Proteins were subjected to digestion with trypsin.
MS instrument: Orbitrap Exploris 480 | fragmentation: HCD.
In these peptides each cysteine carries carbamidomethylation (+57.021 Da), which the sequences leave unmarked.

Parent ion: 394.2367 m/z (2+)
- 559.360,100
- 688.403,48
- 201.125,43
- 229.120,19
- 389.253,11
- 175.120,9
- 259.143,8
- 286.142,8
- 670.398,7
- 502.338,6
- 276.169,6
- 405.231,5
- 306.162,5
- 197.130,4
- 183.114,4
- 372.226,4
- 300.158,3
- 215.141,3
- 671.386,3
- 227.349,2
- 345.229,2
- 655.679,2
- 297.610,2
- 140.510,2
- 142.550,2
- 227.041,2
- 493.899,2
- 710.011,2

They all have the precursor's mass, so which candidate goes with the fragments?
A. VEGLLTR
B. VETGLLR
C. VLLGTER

A; VEGLLTR.

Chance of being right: 99%
What each peak is: 559.360 = y5, 688.403 = y6, 201.125 = a2, 229.120 = b2, 389.253 = y3, 175.120 = y1, 259.143 = y2-NH3, 286.142 = b3, 670.398 = y6-H2O, 502.338 = y4, 276.169 = y2, 197.130 = int(LT-H2O), 372.226 = y3-NH3, 300.158 = int(EGL), 215.141 = int(LT)